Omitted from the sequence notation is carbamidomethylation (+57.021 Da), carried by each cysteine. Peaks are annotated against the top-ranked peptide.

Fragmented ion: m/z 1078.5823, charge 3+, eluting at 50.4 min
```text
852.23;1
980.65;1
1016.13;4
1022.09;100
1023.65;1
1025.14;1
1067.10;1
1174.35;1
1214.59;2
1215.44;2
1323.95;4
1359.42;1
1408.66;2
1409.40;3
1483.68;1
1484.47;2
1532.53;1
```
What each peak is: 1022.09: y28^3
Best candidate: AVPPATGIVHQVNIEYLASVVTEKAIDENR, probability 0.60

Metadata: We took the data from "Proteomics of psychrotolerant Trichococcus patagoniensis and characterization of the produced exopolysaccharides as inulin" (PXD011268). Organism(s): Trichococcus patagoniensis. The peptides result from digestion with trypsin. Spectra were acquired by CID fragmentation; the instrument was LTQ Orbitrap. Fragment m/z values are accurate only to about 0.5.